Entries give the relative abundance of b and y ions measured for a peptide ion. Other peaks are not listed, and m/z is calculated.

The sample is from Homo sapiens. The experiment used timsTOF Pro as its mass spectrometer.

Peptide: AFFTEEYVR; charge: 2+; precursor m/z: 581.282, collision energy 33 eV
796.384 [100.0](y6) 943.452 [83.1](y7) 695.336 [75.9](y5) 566.293 [63.4](y4) 437.251 [49.1](y3)

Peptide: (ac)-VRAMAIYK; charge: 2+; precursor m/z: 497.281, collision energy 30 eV
494.297 [100.0](y4) 423.260 [94.2](y3) 571.302 [91.4](b5) 847.449 [84.6](b7) 500.265 [76.0](b4) 684.386 [72.1](b6) 625.338 [36.5](y5)

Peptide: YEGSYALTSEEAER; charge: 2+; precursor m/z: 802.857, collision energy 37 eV
437.167 [100.0](b4) 821.364 [94.2](y7) 720.316 [90.9](y6) 633.284 [85.9](y5) 1168.548 [84.3](y10) 671.267 [80.2](b6) 600.230 [75.2](b5) 350.135 [67.8](b3) 1312.602 [55.4](y12) 1005.485 [45.5](y9)
934.448 [7.4](y8)